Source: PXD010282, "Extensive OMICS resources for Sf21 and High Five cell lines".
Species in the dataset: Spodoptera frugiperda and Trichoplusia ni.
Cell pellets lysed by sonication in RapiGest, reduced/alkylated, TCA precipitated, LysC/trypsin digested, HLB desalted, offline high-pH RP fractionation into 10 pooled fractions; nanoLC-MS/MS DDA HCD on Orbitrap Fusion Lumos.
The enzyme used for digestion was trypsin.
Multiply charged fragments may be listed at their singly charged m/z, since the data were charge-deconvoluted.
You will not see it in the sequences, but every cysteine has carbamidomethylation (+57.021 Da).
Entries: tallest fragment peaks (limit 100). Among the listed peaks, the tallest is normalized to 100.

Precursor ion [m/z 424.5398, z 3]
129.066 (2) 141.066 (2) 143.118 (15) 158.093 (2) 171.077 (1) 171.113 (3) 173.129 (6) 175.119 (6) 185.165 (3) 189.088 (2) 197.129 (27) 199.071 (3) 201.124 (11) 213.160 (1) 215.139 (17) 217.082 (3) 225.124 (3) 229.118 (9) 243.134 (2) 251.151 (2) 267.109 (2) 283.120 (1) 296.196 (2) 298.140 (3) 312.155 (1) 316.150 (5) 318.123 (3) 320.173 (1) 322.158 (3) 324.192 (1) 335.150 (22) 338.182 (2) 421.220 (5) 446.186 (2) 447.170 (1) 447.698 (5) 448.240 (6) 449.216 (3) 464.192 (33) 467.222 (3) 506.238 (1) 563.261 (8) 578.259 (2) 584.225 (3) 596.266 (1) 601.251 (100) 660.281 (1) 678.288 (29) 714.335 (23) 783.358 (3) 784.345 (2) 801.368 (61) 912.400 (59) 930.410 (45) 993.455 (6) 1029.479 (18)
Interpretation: ELVESLHECR
Match confidence: 99%
Chemical formula: C52H86N16O19S | Precursor mass error: -0.0 ppm | Share of listed intensity explained: 79% | Bond coverage: 8 of 9 | Neutral mass: 1270.598 Da
Interpreted peaks: 158.093 is y1-NH3 | 173.129 is internal SL-CO | 175.119 is y1 | 185.165 is internal LV-CO | 189.088 is internal ES-CO | 199.071 is internal ES-H2O | 201.124 is internal SL | 213.160 is internal LV | 215.139 is a2 | 217.082 is internal ES | 225.124 is b2-H2O | 229.118 is internal VE | 243.134 is b2 | 251.151 is internal LH | 267.109 is internal HE | 298.140 is internal VES-H2O | 316.150 is internal VES | 318.123 is y2-NH3 | 320.173 is internal SLH-H2O | 324.192 is b3-H2O | 335.150 is y2 | 338.182 is internal SLH | 446.186 is y3-H2O | 447.170 is y3-NH3 | 464.192 is y3 | 467.222 is internal ESLH | 506.238 is y8-H2O²⁺ | 584.225 is y4-NH3 | 601.251 is y4 | 714.335 is y5 | 783.358 is y6-H2O | 784.345 is y6-NH3 | 801.368 is y6 | 912.400 is y7-H2O | 930.410 is y7 | 1029.479 is y8